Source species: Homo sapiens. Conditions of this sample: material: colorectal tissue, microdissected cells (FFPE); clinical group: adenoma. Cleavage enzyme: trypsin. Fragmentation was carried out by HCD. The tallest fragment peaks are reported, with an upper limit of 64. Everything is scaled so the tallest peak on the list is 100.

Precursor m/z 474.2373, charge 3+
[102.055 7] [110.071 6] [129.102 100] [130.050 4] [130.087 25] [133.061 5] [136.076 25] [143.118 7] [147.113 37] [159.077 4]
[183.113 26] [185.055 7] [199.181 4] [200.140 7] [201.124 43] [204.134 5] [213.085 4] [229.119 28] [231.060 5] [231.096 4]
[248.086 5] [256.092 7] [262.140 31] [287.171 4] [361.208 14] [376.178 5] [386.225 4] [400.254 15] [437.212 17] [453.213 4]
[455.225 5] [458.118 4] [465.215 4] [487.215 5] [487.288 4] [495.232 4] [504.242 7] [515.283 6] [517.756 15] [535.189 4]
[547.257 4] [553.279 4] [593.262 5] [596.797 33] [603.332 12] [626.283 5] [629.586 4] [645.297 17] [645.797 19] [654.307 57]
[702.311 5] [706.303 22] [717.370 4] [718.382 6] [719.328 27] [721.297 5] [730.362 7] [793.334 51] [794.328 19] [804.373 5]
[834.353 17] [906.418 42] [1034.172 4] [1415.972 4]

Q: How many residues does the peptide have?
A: A total of 13 residues.

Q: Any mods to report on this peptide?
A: Modifications to report: none.

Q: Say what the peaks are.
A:
- y1-18, 129.102
- y1-17, 130.087
- y1, 147.113
- internal-SA, 159.077
- internal-AK, 200.140
- a2, 201.124
- b2, 229.119
- y2, 262.140
- internal-SAK, 287.171
- internal-SAKL, 400.254
- y4-17, 487.215
- a5, 487.288
- y4, 504.242
- b5, 515.283
- y9^2+, 517.756
- y10^2+, 553.279
- y11^2+, 596.797
- y12-18^2+, 645.297
- y12-17^2+, 645.797
- y12^2+, 654.307
- y6, 706.303
- y7, 793.334
- y8, 906.418

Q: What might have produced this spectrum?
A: LDSAKLSSDQNDK 0.99

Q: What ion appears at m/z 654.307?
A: The peak at m/z 654.307 is the ion y12^2+, which here means the last 12 residues (DSAKLSSDQNDK), charge 2+.

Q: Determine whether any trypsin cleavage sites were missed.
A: The chain stayed uncut after K5, which makes 1.